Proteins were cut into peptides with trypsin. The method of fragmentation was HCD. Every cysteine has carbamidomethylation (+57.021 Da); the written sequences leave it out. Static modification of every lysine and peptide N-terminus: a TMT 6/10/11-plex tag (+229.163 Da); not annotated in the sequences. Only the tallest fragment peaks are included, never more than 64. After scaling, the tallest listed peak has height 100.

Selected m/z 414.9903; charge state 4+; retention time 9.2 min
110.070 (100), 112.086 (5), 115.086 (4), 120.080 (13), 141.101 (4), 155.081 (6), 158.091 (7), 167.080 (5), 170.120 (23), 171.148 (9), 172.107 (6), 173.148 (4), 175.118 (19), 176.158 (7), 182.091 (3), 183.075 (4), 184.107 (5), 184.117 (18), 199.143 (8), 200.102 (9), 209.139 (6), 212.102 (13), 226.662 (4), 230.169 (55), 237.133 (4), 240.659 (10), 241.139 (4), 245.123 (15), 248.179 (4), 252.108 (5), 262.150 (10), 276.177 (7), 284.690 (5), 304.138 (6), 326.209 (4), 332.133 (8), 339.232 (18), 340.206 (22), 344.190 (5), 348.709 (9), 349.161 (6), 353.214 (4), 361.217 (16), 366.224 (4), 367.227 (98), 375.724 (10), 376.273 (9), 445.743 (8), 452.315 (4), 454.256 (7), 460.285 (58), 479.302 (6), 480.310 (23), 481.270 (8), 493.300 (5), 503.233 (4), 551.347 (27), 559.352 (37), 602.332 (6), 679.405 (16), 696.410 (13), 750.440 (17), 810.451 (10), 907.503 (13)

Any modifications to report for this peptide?
No, there is none to report.

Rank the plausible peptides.
HLAQAPNHVVVSR
Est. probability: 99%
Other candidates: -

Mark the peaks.
imm. H = 110.070, b1 = 367.227, y4 = 460.285, whole tag = 230.169, y5 = 559.352, b3 = 551.347, b2 = 480.310, b4^2+ = 340.206, y1 = 175.118, a1 = 339.232, b1^2+ = 184.117, b5 = 750.440, b4 = 679.405, y3 = 361.217, y2-NH3 = 245.123, y8 = 907.503, y6 = 696.410, internal-PN = 212.102, b5^2+ = 375.724, b2^2+ = 240.659, y2 = 262.150, y7 = 810.451, y6^2+ = 348.709, internal-VV-CO = 171.148, internal-AQ = 200.102, internal-VV = 199.143, y8-NH3^2+ = 445.743, b7^2+ = 481.270, y1-NH3 = 158.091, b3^2+ = 276.177, y8^2+ = 454.256, internal-PNH = 349.161, internal-HV-CO = 209.139, y3-H2O^2+ = 172.107, internal-PN-CO = 184.107, internal-NH = 252.108, y3-NH3 = 344.190, imm. R-NH3 = 112.086, internal-HV = 237.133, a2 = 452.315

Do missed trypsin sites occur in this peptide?
No site was missed.

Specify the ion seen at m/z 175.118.
The peak at m/z 175.118 comes from y1, that is, the last residue (R), charge 1+.

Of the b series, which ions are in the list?
b1, b2, b3, b4, b5 and b7.